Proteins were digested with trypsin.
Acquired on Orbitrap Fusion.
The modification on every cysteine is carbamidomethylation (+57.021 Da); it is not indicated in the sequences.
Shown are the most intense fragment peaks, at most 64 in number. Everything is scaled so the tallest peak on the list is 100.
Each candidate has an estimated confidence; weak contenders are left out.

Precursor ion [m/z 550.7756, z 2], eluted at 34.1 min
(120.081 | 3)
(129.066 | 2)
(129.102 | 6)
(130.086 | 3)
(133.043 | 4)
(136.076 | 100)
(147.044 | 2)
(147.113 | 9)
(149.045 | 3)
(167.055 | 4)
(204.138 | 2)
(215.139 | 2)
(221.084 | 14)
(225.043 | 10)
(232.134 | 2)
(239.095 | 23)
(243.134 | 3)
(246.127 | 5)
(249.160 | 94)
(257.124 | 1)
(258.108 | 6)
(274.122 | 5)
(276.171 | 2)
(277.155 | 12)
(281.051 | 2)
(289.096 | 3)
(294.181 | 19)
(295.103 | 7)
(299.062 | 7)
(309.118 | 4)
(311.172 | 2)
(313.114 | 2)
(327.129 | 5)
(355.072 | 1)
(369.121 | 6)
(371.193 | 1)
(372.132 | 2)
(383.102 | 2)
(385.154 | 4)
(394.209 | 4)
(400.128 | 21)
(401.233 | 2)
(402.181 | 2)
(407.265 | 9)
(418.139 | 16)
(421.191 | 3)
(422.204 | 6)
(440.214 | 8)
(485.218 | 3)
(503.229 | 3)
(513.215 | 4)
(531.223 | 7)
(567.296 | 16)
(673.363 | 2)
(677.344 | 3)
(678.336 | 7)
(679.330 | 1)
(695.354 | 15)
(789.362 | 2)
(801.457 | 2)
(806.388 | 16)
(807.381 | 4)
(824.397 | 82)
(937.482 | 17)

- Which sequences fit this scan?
  YIEQCIFK 0.99

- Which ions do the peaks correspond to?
  147.113 -> y1; 294.181 -> y2; 407.265 -> y3; 567.296 -> y4; 695.354 -> y5; 824.397 -> y6; 937.482 -> y7; 277.155 -> b2; 129.102 -> y1-H2O; 130.086 -> y1-NH3; 276.171 -> y2-H2O; 806.388 -> y6-H2O; 789.362 -> b6-H2O; 249.160 -> a2; 215.139 -> internal-IE-CO; 243.134 -> internal-IE; 246.127 -> internal-CI-CO; 258.108 -> internal-EQ; 274.122 -> internal-CI; 289.096 -> internal-QC; 371.193 -> internal-IEQ; 400.128 -> internal-EQC-H2O; 402.181 -> internal-QCI; 418.139 -> internal-EQC; 421.191 -> internal-CIF; 531.223 -> internal-IEQC; 120.081 -> imm F; 133.043 -> imm C(cam); 136.076 -> imm Y

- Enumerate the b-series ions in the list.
  b2.

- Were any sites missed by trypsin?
  No missed cleavages.

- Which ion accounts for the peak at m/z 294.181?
  At m/z 294.181: y2, corresponding to the last 2 residues (FK), charge 1+.

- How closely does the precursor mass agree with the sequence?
  The m/z should be 550.7759 in theory, so the error is -0.5 ppm.